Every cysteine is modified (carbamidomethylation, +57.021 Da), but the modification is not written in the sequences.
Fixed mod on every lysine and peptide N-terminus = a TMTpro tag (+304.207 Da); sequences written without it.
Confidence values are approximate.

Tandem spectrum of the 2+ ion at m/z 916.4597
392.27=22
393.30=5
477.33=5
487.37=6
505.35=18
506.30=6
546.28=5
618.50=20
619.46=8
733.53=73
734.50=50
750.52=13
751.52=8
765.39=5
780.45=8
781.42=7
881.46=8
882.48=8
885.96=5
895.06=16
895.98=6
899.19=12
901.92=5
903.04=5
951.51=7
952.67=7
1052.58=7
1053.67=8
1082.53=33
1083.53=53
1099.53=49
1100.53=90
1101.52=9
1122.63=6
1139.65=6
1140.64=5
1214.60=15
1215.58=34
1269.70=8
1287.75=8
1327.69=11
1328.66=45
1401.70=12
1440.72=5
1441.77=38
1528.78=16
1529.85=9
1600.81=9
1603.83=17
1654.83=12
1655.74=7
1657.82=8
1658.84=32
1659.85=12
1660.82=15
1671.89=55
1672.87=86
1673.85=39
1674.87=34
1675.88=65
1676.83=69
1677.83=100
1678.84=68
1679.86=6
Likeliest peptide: SILDW[+31.9898]TSFNQER
Estimated confidence: 0.90
Close rivals: -
Calculated mass: 1830.9073 Da
Mass error: -1.3 ppm
Intensity explained: 25%
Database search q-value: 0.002
Protein match: Alpha-galactosidase A (GLA, P06280)
Position in protein: 241-252
Observed mass: 1830.905 Da
Order taken from the database: N9-Q10
Matched peaks:
mz,ion
546.28,y4
780.45,y6 +SF
881.46,y7 +T
1099.53,y8 +W[+31.9898]
1214.60,y9 +D
1327.69,y10 +L
1440.72,y11 +I
392.27,b1 +S
505.35,b2 +I
618.50,b3 +L
733.53,b4 +D
951.51,b5 +W[+31.9898]
1052.58,b6 +T
1139.65,b7 +S
1528.78,b10 +FNQ
1657.82,b11 +E
1082.53,y8-NH3
487.37,b2-H2O
1122.63,b7-NH3
1269.70,b8-NH3
477.33,a2
393.30,b1 M+1
506.30,b2 M+1
619.46,b3 M+1
1529.85,b10 M+1

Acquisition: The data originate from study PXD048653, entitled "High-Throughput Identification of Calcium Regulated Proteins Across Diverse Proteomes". The sample originates from Homo sapiens. The sample was digested using trypsin. Instrument = Orbitrap Eclipse; fragmentation = CID. Fragments were measured at unit resolution, so match them within 0.5 m/z.